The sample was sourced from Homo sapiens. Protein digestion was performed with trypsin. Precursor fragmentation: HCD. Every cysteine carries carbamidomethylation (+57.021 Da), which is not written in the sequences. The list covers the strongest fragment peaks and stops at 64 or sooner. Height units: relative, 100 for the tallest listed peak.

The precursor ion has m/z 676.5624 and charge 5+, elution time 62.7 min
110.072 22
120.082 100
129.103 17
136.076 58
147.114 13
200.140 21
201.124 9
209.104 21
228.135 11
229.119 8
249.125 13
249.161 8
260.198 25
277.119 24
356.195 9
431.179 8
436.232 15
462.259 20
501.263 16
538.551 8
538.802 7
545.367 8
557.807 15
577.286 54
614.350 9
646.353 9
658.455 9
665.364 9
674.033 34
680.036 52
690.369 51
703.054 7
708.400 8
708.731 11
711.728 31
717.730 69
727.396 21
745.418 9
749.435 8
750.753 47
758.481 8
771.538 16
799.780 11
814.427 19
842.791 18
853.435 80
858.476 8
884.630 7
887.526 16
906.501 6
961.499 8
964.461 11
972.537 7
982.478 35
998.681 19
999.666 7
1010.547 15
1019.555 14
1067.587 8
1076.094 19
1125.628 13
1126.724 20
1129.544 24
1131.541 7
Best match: HANIVTLHDLIHTDRSLTLVFEYLDSDLK
Confidence in the match: 99%
Chemical formula: C152H240N40O47; Monoisotopic mass: 3377.7620 Da; Precursor error: +4.0 ppm; Cleavages seen: 17 of 28; Protein match: Cyclin-dependent kinase 18 (CDK18, Q07002); Protein positions: 199-227
What each peak is: 110.072 [immonium H] | 120.082 [immonium F] | 129.103 [y1-H2O] | 136.076 [immonium Y] | 147.114 [y1] | 200.140 [internal NI-CO] | 201.124 [internal VT] | 209.104 [b2] | 228.135 [internal NI] | 229.119 [internal DL] | 249.125 [internal FE-CO] | 260.198 [y2] | 277.119 [internal FE] | 431.179 [internal LDSD] | 436.232 [b4] | 462.259 [y4] | 501.263 [b9++] | 557.807 [b10++] | 577.286 [y5] | 614.350 [b11++] | 646.353 [b17+++] | 680.036 [b18+++] | 690.369 [y6] | 717.730 [b19+++] | 749.435 [b7] | 750.753 [b20+++] | 799.780 [b21+++] | 842.791 [b22+++] | 853.435 [y7] | 964.461 [y8-H2O] | 982.478 [y8] | 1010.547 [b18-H2O++] | 1019.555 [b18++] | 1067.587 [b19-NH3++] | 1076.094 [b19++] | 1125.628 [b20++] | 1129.544 [y9]